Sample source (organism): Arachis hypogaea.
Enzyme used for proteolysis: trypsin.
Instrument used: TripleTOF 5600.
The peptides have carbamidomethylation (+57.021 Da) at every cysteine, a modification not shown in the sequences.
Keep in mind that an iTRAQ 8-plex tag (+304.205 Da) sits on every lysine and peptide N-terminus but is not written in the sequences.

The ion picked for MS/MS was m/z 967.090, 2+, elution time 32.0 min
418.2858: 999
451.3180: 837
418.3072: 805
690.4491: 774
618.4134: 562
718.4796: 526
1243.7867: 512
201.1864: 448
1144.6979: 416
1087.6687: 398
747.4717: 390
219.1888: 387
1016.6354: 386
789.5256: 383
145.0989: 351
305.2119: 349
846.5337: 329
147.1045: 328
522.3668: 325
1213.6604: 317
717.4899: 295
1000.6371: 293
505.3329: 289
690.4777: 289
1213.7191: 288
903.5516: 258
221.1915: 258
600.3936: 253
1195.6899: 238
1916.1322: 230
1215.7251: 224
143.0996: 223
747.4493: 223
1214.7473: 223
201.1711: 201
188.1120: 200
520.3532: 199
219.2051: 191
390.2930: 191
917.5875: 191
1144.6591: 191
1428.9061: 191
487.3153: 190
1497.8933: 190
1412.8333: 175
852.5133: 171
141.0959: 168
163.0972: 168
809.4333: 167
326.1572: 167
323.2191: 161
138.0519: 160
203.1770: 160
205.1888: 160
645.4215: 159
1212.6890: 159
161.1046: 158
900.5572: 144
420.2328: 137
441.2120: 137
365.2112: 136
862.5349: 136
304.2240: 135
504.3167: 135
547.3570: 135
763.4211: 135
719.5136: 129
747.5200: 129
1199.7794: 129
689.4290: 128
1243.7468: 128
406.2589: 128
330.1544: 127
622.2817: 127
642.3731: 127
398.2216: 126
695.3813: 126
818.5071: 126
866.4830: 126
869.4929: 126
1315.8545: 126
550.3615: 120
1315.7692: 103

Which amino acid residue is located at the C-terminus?
The residue is lysine (K).

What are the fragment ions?
y1 = 451.3180; y2 = 522.3668; y4 = 690.4491; y5 = 789.5256; y6 = 917.5875; y8 = 1087.6687; y10 = 1315.7692; y11 = 1428.9061; b1 = 418.3072; b2 = 505.3329; b3 = 618.4134; b4 = 747.4493; b5 = 846.5337; b6 = 903.5516; b7 = 1016.6354; b8 = 1144.6979; b9 = 1243.7468; y6-NH3 = 900.5572; y12-H2O = 1497.8933; b2-H2O = 487.3153; b3-H2O = 600.3936; whole tag = 305.2119

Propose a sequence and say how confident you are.
1. ISIEVGIQVPAAK (confidence 0.99)

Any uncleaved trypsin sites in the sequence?
Zero missed sites.

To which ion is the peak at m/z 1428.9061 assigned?
The ion y11 gives the peak at m/z 1428.9061; it corresponds to the last 11 residues (IEVGIQVPAAK), charge 1+.

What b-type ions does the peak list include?
b1, b2, b3, b4, b5, b6, b7, b8 and b9.